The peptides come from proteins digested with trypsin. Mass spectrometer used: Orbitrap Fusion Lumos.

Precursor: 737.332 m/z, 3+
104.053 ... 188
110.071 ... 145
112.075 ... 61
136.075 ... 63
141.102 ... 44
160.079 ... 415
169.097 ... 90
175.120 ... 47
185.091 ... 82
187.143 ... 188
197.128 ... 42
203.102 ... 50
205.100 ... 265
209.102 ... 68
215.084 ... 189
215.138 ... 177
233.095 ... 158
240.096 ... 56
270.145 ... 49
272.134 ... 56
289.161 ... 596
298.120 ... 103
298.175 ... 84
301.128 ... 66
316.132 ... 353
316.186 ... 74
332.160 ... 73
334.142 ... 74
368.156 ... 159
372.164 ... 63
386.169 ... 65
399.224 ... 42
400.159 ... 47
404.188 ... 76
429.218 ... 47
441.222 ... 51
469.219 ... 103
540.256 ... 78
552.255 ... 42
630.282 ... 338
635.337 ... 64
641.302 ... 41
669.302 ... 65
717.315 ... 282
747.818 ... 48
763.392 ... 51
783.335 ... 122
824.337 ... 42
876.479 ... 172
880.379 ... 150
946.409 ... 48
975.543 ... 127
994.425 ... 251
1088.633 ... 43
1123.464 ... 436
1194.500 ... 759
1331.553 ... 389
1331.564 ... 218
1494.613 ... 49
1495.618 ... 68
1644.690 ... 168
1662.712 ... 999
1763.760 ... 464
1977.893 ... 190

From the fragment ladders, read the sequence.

For the precursor at m/z 737.332 in charge state 3+, the neutral mass is 2208.974 Da.

y ladder as read from the C-terminus, with water plus a proton (19.018) as the base:
y1 175.120: +156.102 = R
y2 289.161: +114.041 = N
y3 404.188: +115.027 = D
y5 630.282: +226.094 = tentatively E + P, order unknown
y6 717.315: +87.033 = S
y7 880.379: +163.064 = Y
y8 994.425: +114.046 = N
y9 1123.464: +129.039 = E
y10 1194.500: +71.036 = A
y11 1331.564: +137.064 = H
y12 1494.613: +163.049 = Y
y14 1662.712: +168.099 = tentatively A + P, order unknown
y15 1763.760: +101.048 = T
y17 1977.893: +214.133 = tentatively L/I + T, order unknown
MH+ exceeds the last y ion by 232.09, corresponding to tentatively M + T, order unknown

b ions, from the N-terminus, starting at a proton (1.007):
b2 233.095: +232.088 = tentatively M + T, order unknown
b3 334.142: +101.047 = T

Between the cleavages of b 334.142 and y 1763.760, by the precursor mass: 113.09 = L/I

Result: [232.088]TLT[168.099]YHAENYS[226.094]DNR, incomplete where a mass is shown. Any L could be I.

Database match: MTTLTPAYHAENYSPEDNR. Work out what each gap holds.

232.088: MT, 232.088 by calculation
168.099: PA, 168.090 by calculation
226.094: PE, 226.095 by calculation
The whole peptide comes to 2208.975 Da, against 2208.974 measured.

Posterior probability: 99%
Peak assignments:
mz,ion
175.120,y1 +R
289.161,y2 +N
404.188,y3 +D
630.282,y5 +PE
717.315,y6 +S
880.379,y7 +Y
994.425,y8 +N
1123.464,y9 +E
1194.500,y10 +A
1331.564,y11 +H
1494.613,y12 +Y
747.818,y12++
783.335,y13++ +A
1662.712,y14 +P
1763.760,y15 +T
1977.893,y17 +TL
233.095,b2 +MT
334.142,b3 +T
272.134,y2-NH3
1644.690,y14-H2O
215.084,b2-H2O
316.132,b3-H2O
429.218,b4-H2O
205.100,a2
141.102,int PA-CO
169.097,int PA
185.091,int SP
187.143,int TL-CO
197.128,int TL-H2O
203.102,int TT
209.102,int HA
215.138,int TL
270.145,int TPA
298.175,int TTL-H2O
301.128,int YH
316.186,int TTL
332.160,int PAY
372.164,int AYH
469.219,int PAYH
540.256,int PAYHA
669.302,int PAYHAE
104.053,imm(M)
110.071,imm(H)
136.075,imm(Y)
1495.618,y12 13C